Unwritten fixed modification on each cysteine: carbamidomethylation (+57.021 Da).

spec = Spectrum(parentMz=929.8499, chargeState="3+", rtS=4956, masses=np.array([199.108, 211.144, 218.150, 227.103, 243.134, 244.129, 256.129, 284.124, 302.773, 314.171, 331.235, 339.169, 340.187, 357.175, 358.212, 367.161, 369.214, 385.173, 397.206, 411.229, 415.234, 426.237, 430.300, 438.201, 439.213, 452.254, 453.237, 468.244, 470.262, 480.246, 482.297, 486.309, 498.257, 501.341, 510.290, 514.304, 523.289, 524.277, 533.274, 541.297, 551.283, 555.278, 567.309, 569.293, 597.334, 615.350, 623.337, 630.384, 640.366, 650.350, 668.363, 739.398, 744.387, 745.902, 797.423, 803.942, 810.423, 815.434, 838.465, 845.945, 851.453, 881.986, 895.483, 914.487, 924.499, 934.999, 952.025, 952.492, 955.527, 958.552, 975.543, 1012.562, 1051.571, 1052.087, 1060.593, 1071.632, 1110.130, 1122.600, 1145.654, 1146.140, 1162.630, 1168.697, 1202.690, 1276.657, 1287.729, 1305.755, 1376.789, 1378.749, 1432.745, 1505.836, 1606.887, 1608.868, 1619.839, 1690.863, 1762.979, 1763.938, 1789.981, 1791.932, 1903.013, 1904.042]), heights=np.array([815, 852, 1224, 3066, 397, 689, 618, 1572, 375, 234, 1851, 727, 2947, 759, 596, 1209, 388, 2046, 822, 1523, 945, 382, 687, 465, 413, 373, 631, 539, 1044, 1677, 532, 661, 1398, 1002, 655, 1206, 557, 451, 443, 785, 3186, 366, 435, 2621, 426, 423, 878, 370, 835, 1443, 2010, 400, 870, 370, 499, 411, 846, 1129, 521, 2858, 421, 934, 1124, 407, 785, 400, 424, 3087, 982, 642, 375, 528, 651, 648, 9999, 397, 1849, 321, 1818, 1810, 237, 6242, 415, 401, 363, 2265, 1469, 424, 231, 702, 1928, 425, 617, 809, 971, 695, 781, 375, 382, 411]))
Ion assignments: y2 +AK 218.150, y3 +L 331.235, y4 +V 430.300, y5 +A 501.341, y6 +E 630.384, y9 +SQL 958.552, y10 +L 1071.632, y11 +P 1168.697, y12 +H 1305.755, y13 +A 1376.789, y14 +E 1505.836, y15 +T 1606.887, y15(2+) 803.942, y17 +GV 1762.979, y17(2+) 881.986, y18(2+) +F 955.527, y20(2+) +PL 1060.593, y21(2+) +V 1110.130, y22(2+) +A 1145.654, b3 +TGP 256.129, b4 +E 385.173, b5 +L 498.257, b6 +A 569.293, b7 +V 668.363, b16 1619.839, b16(2+) 810.423, y12-18 1287.729, y20-17(2+) 1052.087, b4-18 367.161, b5-18 480.246, b6-18 551.283, b7-18 650.350, a4 357.175, a5 470.262, a6 541.297, a7 640.366, int PE-28 199.108, int PL 211.144, int PE 227.103, int EL 243.134, int GPE 284.124, int ELA 314.171, int PEL 340.187, int PLF 358.212, int GPEL 397.206, int PLFG 415.234, int PLSQ 426.237, int PELAV 510.290, int PLFGV 514.304, int PLFGVT 615.350
Likeliest peptide: TGPELAVPLFGVTEAHPLSQLEAVLAK
Est. probability: 0.99
Elemental formula: C128H207N31O38 | Calculated mass: 2786.5218 Da | Precursor error: +2.2 ppm | Explained intensity: 69% | From protein: GH19483p (Dmel\CG9581, Q9W5W7) | Protein's organism: Drosophila melanogaster | Residues the ladder does not order: T1-P3, P8-L9, G11-V12, S19-L21, A26-K27

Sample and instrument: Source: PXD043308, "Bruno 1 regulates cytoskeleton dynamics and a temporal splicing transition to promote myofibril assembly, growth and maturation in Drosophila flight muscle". The sample analysed here came from Drosophila melanogaster. Experimental condition: material: flight muscle. The protease here was trypsin. Spectra were acquired by HCD fragmentation; the instrument was Q Exactive HF.